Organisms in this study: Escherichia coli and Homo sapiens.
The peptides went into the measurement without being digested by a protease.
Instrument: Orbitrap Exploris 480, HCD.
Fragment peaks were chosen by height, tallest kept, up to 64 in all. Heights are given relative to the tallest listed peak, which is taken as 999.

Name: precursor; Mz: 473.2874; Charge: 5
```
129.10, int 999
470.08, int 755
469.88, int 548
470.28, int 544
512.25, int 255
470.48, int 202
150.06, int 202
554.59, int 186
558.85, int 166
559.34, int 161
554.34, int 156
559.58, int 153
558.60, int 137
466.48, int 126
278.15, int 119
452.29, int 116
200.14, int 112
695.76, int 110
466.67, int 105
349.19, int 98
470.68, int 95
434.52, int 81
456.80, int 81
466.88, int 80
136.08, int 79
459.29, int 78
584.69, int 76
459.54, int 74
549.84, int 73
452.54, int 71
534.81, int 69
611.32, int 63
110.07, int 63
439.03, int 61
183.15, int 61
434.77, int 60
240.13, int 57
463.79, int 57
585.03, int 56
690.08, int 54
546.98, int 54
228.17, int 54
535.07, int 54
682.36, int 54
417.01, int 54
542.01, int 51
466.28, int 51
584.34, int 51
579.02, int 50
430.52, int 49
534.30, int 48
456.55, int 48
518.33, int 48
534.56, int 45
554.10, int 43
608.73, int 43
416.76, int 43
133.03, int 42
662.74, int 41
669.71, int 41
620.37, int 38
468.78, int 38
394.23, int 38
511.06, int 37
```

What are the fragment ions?
150.06 = y1, 278.15 = y2, 349.19 = y3, 512.25 = y4, 611.32 = y5, 682.36 = y6, 534.30 = y9 2+, 584.34 = y15 3+, 669.71 = y17 3+, 228.17 = b2, 695.76 = b18 3+, 518.33 = b9-NH3 2+, 469.88 = prec-NH3 5+, 136.08 = imm(Y), 470.08 = prec-NH3 5+ isotope, 470.28 = prec-NH3 5+ 2nd isotope, 470.48 = prec-NH3 5+ 3rd isotope

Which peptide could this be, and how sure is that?
KVKQKIKAQKDKEKAVYAKM (99%)

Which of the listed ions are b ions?
b2 and b18.